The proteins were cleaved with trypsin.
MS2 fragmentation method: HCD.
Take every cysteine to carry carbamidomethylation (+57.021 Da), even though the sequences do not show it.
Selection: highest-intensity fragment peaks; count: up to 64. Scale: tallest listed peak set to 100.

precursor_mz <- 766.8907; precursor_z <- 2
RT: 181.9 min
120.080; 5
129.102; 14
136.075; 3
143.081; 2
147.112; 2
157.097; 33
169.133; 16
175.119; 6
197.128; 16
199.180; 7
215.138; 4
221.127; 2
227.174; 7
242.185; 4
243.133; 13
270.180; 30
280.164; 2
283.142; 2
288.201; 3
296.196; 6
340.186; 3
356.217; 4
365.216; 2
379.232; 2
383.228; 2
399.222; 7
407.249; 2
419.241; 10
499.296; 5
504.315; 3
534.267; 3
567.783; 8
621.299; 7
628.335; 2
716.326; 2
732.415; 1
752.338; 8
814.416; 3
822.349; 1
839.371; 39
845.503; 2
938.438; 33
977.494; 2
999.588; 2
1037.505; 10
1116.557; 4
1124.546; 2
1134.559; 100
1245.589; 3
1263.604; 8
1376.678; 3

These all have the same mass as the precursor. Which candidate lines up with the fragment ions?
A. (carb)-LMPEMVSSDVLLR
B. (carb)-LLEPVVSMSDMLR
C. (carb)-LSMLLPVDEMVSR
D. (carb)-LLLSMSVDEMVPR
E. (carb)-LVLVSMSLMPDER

The answer is (carb)-LLEPVVSMSDMLR, option B. Matches (b and y ions) = 5 for A, 17 for B, 4 for C, 5 for D and 3 for E.

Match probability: 0.99
Assigned peaks: 175.119: y1 +R | 288.201: y2 +L | 419.241: y3 +M | 534.267: y4 +D | 621.299: y5 +S | 752.338: y6 +M | 839.371: y7 +S | 938.438: y8 +V | 1037.505: y9 +V | 1134.559: y10 +P | 567.783: y10++ | 1263.604: y11 +E | 1376.678: y12 +L | 157.097: b1 +(carb)-L | 270.180: b2 +L | 399.222: b3 +E | 1245.589: b11 | 822.349: y7-NH3 | 1116.557: y10-H2O | 129.102: a1 | 242.185: a2 | 169.133: internal-PV-CO | 197.128: internal-PV | 215.138: internal-LE-CO | 243.133: internal-LE | 296.196: internal-PVV | 340.186: internal-LEP | 383.228: internal-PVVS